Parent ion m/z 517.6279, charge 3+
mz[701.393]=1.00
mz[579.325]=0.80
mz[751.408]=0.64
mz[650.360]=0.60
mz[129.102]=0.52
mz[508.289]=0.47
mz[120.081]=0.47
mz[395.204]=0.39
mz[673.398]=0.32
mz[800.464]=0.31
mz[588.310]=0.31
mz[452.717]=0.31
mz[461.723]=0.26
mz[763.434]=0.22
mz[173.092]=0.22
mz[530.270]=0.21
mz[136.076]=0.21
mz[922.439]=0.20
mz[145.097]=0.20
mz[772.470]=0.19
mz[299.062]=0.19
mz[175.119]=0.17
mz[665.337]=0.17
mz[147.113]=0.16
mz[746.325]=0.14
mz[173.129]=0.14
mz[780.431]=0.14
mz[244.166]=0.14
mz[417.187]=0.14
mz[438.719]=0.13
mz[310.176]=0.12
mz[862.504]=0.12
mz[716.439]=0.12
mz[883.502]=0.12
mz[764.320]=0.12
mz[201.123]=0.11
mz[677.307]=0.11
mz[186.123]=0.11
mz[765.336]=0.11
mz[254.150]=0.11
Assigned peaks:
175.119 y1
395.204 y3
508.289 y4
579.325 y5
650.360 y6
751.408 y7
588.310 b6
701.393 b7
800.464 b8
883.502 b9-H2O
673.398 a7
772.470 a8
145.097 internal-TA-CO
173.092 internal-TA
173.129 internal-LS-CO
201.123 internal-LS
136.076 immonium Y
Candidate sequences:
* SRLSSGLVTAALYGR (prob. 99%)
Modified residues: none; Calculated monoisotopic mass: 1549.8576 Da; Precursor mass error: +2.7 ppm; Intensity explained: 59%; Backbone bonds with an ion: 8 of 14; Protein match: Biotinidase (BTD, P43251); Neutral mass: 1549.862 Da; Order taken from the database: S1-G6, Y13-G14

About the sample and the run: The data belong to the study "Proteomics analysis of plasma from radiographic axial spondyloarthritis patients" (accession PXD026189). Organism: Homo sapiens. Recorded for this sample: material: depleted plasma; treatment: adalimumab; clinical group: axial spondyloarthritis, non-responder. The proteins were cleaved with trypsin. Spectra were acquired on Q Exactive HF.